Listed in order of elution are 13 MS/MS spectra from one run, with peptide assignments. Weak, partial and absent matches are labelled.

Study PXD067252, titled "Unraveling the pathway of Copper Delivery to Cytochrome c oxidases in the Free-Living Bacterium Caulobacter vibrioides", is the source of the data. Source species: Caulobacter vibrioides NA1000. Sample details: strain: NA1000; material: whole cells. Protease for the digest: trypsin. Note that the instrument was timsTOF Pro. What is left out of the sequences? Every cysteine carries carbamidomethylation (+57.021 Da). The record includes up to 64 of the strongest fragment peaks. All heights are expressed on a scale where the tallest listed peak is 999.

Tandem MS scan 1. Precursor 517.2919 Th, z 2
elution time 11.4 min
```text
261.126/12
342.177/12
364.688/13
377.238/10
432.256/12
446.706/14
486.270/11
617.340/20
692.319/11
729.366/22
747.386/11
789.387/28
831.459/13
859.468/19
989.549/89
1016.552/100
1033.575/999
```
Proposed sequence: RTTQSATIR (toss-up)
Precursor neutral mass: 1032.569 Da
Fragment assignments: b3-NH3 at 342.18 | b7-H2O^2+ at 364.69 | b7-NH3 at 729.37 | b8 at 859.47 | precursor at 1033.58

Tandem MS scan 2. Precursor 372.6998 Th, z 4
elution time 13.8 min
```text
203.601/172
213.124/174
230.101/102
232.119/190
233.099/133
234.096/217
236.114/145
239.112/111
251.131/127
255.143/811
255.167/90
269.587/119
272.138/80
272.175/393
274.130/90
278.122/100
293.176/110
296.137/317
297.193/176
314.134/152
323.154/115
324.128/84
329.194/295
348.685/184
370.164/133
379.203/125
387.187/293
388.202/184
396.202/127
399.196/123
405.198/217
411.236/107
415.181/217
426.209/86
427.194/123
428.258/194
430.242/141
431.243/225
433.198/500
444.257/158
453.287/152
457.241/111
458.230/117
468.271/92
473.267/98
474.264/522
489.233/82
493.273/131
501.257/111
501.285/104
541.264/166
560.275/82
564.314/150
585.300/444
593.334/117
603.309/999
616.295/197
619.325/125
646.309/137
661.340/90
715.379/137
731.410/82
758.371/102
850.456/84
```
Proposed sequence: HTGHPGGIKETTPR (near certain)
Protein match: Large ribosomal subunit protein uL13 (rplM, A0A0H3C7X8)
Protein positions: 79-92
Precursor neutral mass: 1486.770 Da
Fragment assignments: b2 at 239.11 | y2-NH3 at 255.14 | y2 at 272.18 | b3-H2O at 278.12 | b3 at 296.14 | b4-H2O at 415.18 | b4 at 433.20 | internal PGGIK at 453.29 | y4-NH3 at 457.24 | y4 at 474.26 | y5-H2O at 585.30 | y5 at 603.31 | y6 at 731.41

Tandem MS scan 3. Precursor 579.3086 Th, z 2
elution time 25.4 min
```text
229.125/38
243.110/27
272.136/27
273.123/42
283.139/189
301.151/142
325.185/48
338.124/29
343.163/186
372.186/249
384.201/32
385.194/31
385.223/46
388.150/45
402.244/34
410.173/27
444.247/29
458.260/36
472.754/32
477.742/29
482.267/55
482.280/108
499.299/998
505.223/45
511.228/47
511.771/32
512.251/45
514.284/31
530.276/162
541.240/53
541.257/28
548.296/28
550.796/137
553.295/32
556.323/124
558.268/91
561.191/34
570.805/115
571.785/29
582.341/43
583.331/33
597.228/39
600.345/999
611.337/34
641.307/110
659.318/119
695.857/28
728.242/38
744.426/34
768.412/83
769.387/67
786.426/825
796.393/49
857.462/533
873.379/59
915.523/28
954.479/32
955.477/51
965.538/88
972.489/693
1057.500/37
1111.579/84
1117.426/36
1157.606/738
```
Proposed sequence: GKDAWTPLNR (near certain)
Protein match: Dihydroxy-acid dehydratase (ilvD, B8H367)
Protein positions: 576-585
Precursor neutral mass: 1156.603 Da
Fragment assignments: y2-NH3 at 272.14 | b3-H2O at 283.14 | b3 at 301.15 | internal PLN at 325.19 | b4 at 372.19 | y3-NH3 at 385.22 | y3 at 402.24 | y8-H2O^2+ at 477.74 | y4-NH3 at 482.27 | y4 at 499.30 | b5-NH3 at 541.24 | y9^2+ at 550.80 | b5 at 558.27 | y5-H2O at 582.34 | y5 at 600.35 | b6-H2O at 641.31 | b6 at 659.32 | y6-H2O at 768.41 | y6 at 786.43 | y7 at 857.46 | y8-H2O at 954.48 | y8 at 972.49 | precursor at 1157.61

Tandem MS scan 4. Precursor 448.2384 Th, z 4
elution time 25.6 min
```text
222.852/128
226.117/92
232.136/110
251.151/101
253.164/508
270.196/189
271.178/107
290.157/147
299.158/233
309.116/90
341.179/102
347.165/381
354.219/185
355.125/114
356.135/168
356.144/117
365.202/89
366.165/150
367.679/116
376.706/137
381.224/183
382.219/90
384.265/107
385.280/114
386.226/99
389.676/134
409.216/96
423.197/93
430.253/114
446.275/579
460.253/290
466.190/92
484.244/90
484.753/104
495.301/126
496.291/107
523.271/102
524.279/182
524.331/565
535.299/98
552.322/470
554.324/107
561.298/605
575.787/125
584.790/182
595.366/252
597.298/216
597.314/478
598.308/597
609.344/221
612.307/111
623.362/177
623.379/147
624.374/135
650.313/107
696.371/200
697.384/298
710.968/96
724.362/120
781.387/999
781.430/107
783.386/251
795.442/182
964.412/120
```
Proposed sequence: IRPQGAEAGDVVHLDGR (near certain)
Protein match: tRNA-specific 2-thiouridylase MnmA (mnmA, P58074)
Protein positions: 223-239
Precursor neutral mass: 1788.924 Da
Fragment assignments: b2-NH3 at 253.16 | b2 at 270.20 | y5-H2O^2+ at 290.16 | y5^2+ at 299.16 | y3 at 347.17 | b7^2+ at 376.71 | internal RPQ at 382.22 | internal HLDG at 423.20 | y4 at 460.25 | y9^2+ at 484.24 | b4 at 495.30 | a5 at 524.33 | b5-NH3 at 535.30 | b5 at 552.32 | y11-NH3^2+ at 575.79 | a6 at 595.37 | y5 at 597.31 | b6 at 623.36 | y6 at 696.37 | y7 at 795.44

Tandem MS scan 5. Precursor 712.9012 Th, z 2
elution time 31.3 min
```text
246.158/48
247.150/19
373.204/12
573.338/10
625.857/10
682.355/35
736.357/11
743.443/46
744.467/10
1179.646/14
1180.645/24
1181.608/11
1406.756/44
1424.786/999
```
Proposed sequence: RLPAEDAVVLDAR (very likely)
Protein match: Cobyric acid synthase (cobQ, A0A0H3C8A6)
Protein positions: 231-243
Precursor neutral mass: 1423.788 Da
Fragment assignments: y2 at 246.16 | y5 at 573.34 | b6 at 682.36 | y7 at 743.44 | b11 at 1179.65 | precursor at 1424.79

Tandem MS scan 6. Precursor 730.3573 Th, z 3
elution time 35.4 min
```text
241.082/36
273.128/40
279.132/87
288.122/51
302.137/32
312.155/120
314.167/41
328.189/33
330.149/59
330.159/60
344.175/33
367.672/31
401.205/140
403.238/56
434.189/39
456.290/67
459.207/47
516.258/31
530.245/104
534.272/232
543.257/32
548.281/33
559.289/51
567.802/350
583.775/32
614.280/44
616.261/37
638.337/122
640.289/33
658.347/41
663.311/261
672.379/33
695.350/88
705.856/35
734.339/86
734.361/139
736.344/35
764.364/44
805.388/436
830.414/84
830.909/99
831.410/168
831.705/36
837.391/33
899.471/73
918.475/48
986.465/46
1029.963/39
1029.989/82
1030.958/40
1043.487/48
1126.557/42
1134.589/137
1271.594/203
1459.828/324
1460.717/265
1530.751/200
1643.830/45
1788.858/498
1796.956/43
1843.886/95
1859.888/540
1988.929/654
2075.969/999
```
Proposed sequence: LSEAEQAADREALAAEMIDR (near certain)
Protein match: Transcription-repair-coupling factor (mfd, A0A0H3C9F5)
Protein positions: 1037-1056
Precursor neutral mass: 2188.050 Da
Fragment assignments: internal SEA at 288.12 | b3-H2O at 312.16 | b3 at 330.16 | y6^2+ at 367.67 | b4 at 401.21 | y4-H2O at 516.26 | b5 at 530.25 | y4 at 534.27 | b6-H2O at 640.29 | y5 at 663.31 | y12^2+ at 695.35 | y6 at 734.34 | y7 at 805.39 | y15^2+ at 830.41 | y15^2+ isotope at 830.91 | y15^2+ 2nd isotope at 831.41 | y8 at 918.48 | y18-NH3^2+ at 986.47 | y19-NH3^2+ at 1029.96 | b12 at 1271.59 | y13 at 1460.72 | y16 at 1788.86 | y17 at 1859.89 | y18 at 1988.93 | y19 at 2075.97

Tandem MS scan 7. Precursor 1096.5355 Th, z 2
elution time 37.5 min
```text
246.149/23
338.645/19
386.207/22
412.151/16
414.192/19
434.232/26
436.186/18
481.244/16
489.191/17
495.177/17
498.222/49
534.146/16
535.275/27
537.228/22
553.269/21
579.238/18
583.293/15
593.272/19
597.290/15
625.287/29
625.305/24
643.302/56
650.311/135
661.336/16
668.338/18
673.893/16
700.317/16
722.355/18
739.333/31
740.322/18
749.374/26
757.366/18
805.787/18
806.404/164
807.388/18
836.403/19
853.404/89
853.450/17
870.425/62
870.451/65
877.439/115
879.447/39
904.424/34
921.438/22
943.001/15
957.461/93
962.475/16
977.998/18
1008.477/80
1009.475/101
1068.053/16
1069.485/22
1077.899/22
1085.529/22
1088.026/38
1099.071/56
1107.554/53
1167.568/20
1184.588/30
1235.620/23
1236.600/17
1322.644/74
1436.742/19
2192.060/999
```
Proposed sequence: GTNLEGANLSGAVMAGVDTSTAR (near certain)
Protein match: Pentapeptide repeat protein (CCNA_02342, A0A0H3CBU5)
Protein positions: 203-225
Precursor neutral mass: 2191.056 Da
Fragment assignments: b4 at 386.21 | y4 at 434.23 | b5-NH3 at 498.22 | y5 at 535.28 | b7-H2O at 625.29 | b7 at 643.30 | y6 at 650.31 | b8-H2O at 739.33 | b8-NH3 at 740.32 | y7 at 749.37 | y8 at 806.40 | b9-NH3 at 853.40 | b9 at 870.43 | y9 at 877.44 | b10 at 957.46 | y10 at 1008.48 | y10 isotope at 1009.48 | b12 at 1085.53 | precursor-NH3^2+ at 1088.03 | y11 at 1107.55 | b13-NH3 at 1167.57 | b13 at 1184.59 | y13 at 1235.62 | y14 at 1322.64 | precursor at 2192.06

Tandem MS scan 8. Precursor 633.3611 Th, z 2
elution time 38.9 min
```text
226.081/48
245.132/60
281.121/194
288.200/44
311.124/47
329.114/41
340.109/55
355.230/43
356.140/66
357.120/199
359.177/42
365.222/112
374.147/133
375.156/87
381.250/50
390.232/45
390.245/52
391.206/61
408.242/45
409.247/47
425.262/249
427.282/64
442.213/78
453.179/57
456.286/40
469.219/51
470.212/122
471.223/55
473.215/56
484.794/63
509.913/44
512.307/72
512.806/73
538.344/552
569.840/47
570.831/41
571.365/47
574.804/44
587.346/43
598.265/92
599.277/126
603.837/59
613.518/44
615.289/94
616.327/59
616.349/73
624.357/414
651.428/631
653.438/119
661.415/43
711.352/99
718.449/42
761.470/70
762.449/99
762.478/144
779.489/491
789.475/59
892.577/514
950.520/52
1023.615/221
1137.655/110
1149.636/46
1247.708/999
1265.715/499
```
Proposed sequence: QNMLQLIHLR (near certain)
Protein match: histidine kinase (CCNA_01846, A0A0H3C988)
Protein positions: 35-44
Precursor neutral mass: 1264.708 Da
Fragment assignments: b2-NH3 at 226.08 | internal ML at 245.13 | y2 at 288.20 | internal LQL at 355.23 | b3-H2O at 356.14 | b3-NH3 at 357.12 | b3 at 374.15 | y6^2+ at 390.25 | y3-NH3 at 408.24 | y3 at 425.26 | b4-H2O at 469.22 | b4-NH3 at 470.21 | y8^2+ at 512.31 | y8^2+ isotope at 512.81 | y4 at 538.34 | b5-NH3 at 598.27 | b5 at 615.29 | precursor-H2O^2+ at 624.36 | y5 at 651.43 | b6-NH3 at 711.35 | y6-NH3 at 762.45 | y6 at 779.49 | y7 at 892.58 | y8 at 1023.62 | y9 at 1137.66 | precursor at 1265.72

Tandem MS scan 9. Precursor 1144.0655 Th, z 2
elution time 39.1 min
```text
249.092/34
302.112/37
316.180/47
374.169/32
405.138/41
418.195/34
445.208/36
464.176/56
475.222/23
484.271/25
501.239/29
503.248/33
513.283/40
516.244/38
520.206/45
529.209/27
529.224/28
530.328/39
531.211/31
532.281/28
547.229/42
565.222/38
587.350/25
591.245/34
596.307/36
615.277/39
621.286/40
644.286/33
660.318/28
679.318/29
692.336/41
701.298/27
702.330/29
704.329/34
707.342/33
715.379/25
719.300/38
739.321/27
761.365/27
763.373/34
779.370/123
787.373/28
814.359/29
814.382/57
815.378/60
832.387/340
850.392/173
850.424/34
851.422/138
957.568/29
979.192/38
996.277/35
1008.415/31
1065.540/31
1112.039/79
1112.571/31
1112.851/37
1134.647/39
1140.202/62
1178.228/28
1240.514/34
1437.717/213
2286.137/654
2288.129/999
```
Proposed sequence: SASAM(+15.99)TLTAPGPNDEQLGEILR (very likely)
Protein match: Putative NAD(P)H nitroreductase (CCNA_02736, A0A0H3CCZ5)
Protein positions: 32-53
Precursor neutral mass: 2286.116 Da
Fragment assignments: b5 at 464.18 | y4 at 530.33 | b6-H2O at 547.23 | b6 at 565.22 | y5 at 587.35 | b8 at 779.37 | b9-H2O at 832.39 | b9 at 850.39 | y13 at 1437.72

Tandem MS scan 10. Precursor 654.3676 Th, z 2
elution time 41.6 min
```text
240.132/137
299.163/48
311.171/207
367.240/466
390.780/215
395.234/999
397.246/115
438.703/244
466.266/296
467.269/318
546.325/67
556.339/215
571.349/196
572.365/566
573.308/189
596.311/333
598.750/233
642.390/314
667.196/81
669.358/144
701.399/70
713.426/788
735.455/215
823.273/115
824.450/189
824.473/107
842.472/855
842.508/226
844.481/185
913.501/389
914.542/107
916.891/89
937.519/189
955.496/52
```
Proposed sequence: (-17.03)-QVALAEAAPVSLR (very likely)
Protein match: Glycosyltransferase hfsG (hfsG, A0A0H3C998)
Protein positions: 281-293
Precursor neutral mass: 1306.721 Da
Fragment assignments: internal AAP at 240.13 | b4 at 395.23 | b5 at 466.27 | y5 at 571.35 | y6 at 642.39 | y7 at 713.43 | y8-H2O at 824.47 | y8 at 842.47 | y9 at 913.50

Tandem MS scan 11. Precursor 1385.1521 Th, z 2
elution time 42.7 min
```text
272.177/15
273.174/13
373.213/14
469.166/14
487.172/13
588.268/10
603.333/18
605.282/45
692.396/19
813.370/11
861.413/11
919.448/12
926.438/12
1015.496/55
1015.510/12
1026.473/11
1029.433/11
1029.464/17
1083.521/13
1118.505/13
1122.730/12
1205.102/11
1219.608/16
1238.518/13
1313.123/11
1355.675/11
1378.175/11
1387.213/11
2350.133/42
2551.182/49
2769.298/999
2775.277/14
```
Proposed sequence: DEQLAQQREDAMEPLPAEIALSDAE (very likely)
Protein match: DNA-directed RNA polymerase subunit beta' (rpoC, Q9AAU1)
Protein positions: 1372-1396
Precursor neutral mass: 2768.290 Da
Fragment assignments: y6 at 605.28 | b7 at 813.37 | b16^2+ at 926.44 | y10 at 1015.50 | b18^2+ at 1026.47 | b23 at 2551.18 | precursor at 2769.30

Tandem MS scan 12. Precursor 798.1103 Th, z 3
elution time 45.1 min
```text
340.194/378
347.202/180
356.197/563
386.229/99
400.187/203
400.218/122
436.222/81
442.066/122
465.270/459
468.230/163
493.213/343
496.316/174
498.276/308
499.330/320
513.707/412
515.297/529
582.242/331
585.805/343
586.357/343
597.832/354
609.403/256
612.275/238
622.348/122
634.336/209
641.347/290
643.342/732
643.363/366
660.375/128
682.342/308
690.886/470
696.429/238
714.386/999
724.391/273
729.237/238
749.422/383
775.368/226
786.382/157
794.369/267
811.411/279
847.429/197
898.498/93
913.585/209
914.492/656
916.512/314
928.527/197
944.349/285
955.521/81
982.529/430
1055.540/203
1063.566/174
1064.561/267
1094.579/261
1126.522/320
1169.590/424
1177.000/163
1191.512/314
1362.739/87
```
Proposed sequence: TIAPILSTEADGPLVSLAGAPATAR (very likely)
Protein match: Xanthine dehydrogenase accessory protein XdhC (CCNA_02700, A0A0H3C9S7)
Protein positions: 135-159
Precursor neutral mass: 2391.309 Da
Fragment assignments: y3 at 347.20 | b5 at 496.32 | y5-NH3 at 498.28 | y5 at 515.30 | b6 at 609.40 | internal PILSTE at 641.35 | y7 at 643.34 | b7 at 696.43 | y8 at 714.39 | y10 at 914.49 | b11-H2O at 1094.58 | b12 at 1169.59

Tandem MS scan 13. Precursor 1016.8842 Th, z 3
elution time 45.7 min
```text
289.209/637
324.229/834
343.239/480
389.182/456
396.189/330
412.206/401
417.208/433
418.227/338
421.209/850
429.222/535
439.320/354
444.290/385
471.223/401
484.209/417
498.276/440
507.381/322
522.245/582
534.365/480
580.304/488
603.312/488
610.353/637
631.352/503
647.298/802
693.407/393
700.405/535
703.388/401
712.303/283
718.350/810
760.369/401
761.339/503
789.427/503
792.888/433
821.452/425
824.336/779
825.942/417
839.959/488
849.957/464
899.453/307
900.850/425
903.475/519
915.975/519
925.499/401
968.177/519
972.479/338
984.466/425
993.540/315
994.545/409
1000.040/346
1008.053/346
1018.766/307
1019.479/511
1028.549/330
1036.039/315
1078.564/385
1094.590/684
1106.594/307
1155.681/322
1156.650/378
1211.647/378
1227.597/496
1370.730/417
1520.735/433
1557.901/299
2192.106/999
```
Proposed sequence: ILPIPPPEPEAPTTPGAYLTTAQIYELR (very likely)
Protein match: Uncharacterized protein (CCNA_03773, A0A0H3CFW6)
Protein positions: 161-188
Precursor neutral mass: 3047.631 Da
Fragment assignments: b3 at 324.23 | b5 at 534.37 | y4 at 580.30 | y14-H2O^2+ at 789.43 | y6 at 821.45 | y15-H2O^2+ at 839.96 | y8 at 993.54 | y9 at 1094.59 | y11 at 1370.73 | y20 at 2192.11